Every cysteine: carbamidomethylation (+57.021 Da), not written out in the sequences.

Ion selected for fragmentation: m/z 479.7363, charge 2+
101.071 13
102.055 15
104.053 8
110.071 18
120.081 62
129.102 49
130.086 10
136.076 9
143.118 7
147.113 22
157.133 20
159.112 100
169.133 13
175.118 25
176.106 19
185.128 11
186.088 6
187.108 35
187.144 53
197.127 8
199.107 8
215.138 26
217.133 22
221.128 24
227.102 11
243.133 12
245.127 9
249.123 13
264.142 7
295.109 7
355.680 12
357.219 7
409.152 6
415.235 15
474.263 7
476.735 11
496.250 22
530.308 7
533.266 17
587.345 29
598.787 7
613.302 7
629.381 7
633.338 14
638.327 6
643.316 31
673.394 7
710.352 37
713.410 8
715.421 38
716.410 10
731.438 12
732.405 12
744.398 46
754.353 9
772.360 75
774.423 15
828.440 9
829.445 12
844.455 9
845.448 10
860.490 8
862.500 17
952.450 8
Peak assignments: [(102.055, "imm. E"), (120.081, "imm. F"), (136.076, "imm. Y"), (159.112, "a(2)"), (175.118, "y(1)"), (187.108, "b(2)"), (496.250, "y(4)"), (643.316, "y(5)"), (754.353, "y(6)-H2O"), (772.360, "y(6)")]
Best match: SVEFSYAR, almost certain, 98%
Modifications: none; Chemical formula: C43H63N11O14; Calculated monoisotopic mass: 957.4556 Da; Precursor error: +2.6 ppm; Precursor neutral mass: 957.458 Da; Residues the ladder does not order: S1-V2, S5-A7

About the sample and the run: Peptides were generated by digestion with trypsin. Instrument and fragmentation method: Orbitrap Exploris 480, HCD.